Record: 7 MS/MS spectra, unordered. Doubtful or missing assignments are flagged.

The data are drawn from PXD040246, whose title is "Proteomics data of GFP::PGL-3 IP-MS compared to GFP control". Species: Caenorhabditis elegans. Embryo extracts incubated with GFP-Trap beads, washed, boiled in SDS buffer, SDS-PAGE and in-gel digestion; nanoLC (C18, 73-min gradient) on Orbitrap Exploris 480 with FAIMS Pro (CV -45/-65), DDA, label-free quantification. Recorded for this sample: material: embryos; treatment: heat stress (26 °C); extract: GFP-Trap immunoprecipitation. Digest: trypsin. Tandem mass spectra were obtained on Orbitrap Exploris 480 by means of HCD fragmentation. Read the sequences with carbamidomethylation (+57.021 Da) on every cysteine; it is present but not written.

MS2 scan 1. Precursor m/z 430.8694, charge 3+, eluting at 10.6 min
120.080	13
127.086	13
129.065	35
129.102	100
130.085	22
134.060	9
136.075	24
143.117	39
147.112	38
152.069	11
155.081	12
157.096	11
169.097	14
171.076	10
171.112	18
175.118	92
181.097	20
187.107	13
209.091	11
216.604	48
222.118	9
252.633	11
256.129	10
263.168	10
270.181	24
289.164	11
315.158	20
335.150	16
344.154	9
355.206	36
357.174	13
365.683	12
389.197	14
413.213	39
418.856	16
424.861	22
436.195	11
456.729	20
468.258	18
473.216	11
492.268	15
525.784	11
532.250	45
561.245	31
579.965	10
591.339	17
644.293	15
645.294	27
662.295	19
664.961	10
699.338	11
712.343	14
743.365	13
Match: VRM[+15.9949]EPTEPCR
Confidence in the match: fairly confident
Also possible: none
Precursor mass error: +0.6 ppm
Residues the ladder does not order: V1-E4
Assigned peaks:
- 120.080: b2-NH3++
- 175.118: y1
- 216.604: y3++
- 315.158: b5++
- 335.150: y2
- 357.174: b6-NH3++
- 365.683: b6++
- 424.861: p-H2O+++
- 468.258: b4-CH4SO
- 532.250: b4
- 561.245: y4
- 644.293: y5-H2O
- 662.295: y5
- 712.343: b6-H2O

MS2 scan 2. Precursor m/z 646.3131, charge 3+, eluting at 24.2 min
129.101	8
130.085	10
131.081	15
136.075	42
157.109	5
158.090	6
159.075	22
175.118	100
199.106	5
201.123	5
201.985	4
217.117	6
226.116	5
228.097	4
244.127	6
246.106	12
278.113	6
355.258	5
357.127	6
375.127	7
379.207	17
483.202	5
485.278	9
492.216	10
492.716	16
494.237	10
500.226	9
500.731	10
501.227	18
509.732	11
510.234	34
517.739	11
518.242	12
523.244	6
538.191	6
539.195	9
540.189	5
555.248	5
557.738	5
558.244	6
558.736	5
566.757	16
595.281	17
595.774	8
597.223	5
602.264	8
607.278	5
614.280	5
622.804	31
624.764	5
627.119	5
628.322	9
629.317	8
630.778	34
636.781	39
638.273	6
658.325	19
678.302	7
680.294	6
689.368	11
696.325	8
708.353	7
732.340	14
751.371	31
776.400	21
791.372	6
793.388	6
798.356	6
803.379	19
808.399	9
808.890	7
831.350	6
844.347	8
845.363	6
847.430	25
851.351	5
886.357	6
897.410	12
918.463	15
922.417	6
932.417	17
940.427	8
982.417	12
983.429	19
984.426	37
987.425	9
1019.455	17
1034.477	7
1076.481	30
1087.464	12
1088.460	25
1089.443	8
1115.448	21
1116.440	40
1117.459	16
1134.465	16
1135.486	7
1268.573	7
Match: TGYNSVAPLHGGIDQHDR
Confidence in the match: fairly confident
Also possible: none
Precursor mass error: -0.7 ppm
Residues the ladder does not order: T1-G2, S5-V6, P8-L9, G11-D17
Assigned peaks:
- 131.081: a2
- 136.075: imm(Y)
- 157.109: y1-H2O
- 158.090: y1-NH3
- 159.075: b2
- 175.118: y1
- 517.739: y9++
- 518.242: y9++ M+1
- 622.804: y11++
- 658.325: y12++
- 751.371: y14++
- 808.399: y15++
- 897.410: y8
- 1034.477: y9

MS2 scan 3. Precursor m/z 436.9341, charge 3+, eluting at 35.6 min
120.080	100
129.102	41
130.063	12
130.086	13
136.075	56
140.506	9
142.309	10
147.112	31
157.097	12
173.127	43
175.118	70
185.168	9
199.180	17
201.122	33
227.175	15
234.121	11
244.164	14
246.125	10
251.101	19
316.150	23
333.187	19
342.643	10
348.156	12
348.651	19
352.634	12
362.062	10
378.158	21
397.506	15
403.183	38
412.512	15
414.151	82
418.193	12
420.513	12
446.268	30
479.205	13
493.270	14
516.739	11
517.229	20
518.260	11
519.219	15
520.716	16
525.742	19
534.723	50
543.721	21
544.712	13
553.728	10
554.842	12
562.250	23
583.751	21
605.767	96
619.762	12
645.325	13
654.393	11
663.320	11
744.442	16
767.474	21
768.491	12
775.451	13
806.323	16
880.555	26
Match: LSDIILEHLKK
Confidence in the match: leaning
Also possible: none
Assigned peaks:
- 129.102: y1-H2O
- 130.086: y1-NH3
- 147.112: y1
- 173.127: a2
- 201.122: b2
- 316.150: b3
- 554.842: y9++
- 654.393: y5
- 767.474: y6
- 880.555: y7

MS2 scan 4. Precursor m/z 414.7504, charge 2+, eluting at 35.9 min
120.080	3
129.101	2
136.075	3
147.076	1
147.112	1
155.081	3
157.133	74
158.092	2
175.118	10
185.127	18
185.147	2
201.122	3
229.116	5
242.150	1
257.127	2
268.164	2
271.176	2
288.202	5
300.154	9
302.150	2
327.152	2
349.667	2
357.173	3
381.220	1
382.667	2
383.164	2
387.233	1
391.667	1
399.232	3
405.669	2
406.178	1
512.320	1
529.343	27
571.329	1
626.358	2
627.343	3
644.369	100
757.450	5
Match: ALDLQLR
Confidence in the match: leaning
Also possible: none
Assigned peaks:
- 157.133: a2
- 158.092: y1-NH3
- 175.118: y1
- 185.127: b2
- 201.122: internal-LD-CO
- 229.116: internal-LD
- 242.150: internal-LQ
- 271.176: y2-NH3
- 288.202: y2
- 300.154: b3
- 357.173: internal-DLQ
- 399.232: y3-NH3
- 512.320: y4-NH3
- 529.343: y4
- 626.358: y5-H2O
- 627.343: y5-NH3
- 644.369: y5
- 757.450: y6

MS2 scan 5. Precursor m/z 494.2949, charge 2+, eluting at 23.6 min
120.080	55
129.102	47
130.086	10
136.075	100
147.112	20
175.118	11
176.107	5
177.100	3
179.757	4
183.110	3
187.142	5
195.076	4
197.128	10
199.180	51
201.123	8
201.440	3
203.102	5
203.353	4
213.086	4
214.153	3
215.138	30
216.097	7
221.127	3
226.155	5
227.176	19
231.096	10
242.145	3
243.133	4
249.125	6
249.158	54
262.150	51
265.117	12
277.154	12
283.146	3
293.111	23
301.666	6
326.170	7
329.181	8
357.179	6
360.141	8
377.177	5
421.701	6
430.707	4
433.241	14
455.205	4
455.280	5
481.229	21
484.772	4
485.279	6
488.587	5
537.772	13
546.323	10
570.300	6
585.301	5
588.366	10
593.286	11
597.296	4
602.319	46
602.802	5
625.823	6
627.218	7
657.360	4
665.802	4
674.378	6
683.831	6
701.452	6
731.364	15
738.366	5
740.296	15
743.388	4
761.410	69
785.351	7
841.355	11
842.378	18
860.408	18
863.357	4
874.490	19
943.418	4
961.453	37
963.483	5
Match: ILSQLSQAK
Confidence in the match: fairly confident
Also possible: none
Precursor mass error: -0.8 ppm
Residues the ladder does not order: S6-A8
Assigned peaks:
- 129.102: y1-H2O
- 130.086: y1-NH3
- 147.112: y1
- 199.180: a2
- 201.123: y2-NH3
- 227.176: b2
- 329.181: y3-NH3
- 433.241: y4
- 546.323: y5
- 657.360: y6-NH3
- 674.378: y6
- 761.410: y7
- 874.490: y8

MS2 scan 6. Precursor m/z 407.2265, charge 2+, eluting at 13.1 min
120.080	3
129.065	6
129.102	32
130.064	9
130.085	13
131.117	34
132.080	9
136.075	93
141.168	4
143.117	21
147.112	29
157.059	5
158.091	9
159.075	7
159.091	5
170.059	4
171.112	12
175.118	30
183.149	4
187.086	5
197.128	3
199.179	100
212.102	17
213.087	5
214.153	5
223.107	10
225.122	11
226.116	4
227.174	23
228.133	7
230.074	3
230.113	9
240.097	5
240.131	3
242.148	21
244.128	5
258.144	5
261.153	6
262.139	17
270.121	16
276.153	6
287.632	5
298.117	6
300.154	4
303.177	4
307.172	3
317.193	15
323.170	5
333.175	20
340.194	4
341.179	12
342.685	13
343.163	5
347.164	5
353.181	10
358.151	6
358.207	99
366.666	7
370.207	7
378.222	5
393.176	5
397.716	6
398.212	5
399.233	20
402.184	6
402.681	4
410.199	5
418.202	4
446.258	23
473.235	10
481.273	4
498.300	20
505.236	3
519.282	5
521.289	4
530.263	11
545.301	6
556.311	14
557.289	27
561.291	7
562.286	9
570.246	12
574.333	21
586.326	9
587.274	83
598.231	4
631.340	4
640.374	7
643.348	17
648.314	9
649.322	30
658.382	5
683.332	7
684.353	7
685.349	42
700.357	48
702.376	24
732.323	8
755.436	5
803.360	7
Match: LLNDPNK
Confidence in the match: confident
Also possible: none
Precursor mass error: -0.9 ppm
Residues the ladder does not order: none
Assigned peaks:
- 129.102: y1-H2O
- 130.085: y1-NH3
- 147.112: y1
- 199.179: a2
- 227.174: b2
- 244.128: y2-NH3
- 261.153: y2
- 340.194: y3-H2O
- 341.179: y3-NH3
- 358.207: y3
- 473.235: y4
- 570.246: y5-NH3
- 587.274: y5
- 649.322: b6-H2O
- 683.332: y6-NH3
- 700.357: y6

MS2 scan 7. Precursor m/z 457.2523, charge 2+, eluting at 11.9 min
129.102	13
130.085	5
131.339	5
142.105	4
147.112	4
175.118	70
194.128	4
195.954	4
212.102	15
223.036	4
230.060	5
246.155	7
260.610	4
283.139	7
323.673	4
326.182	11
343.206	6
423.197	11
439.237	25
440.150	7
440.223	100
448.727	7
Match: none found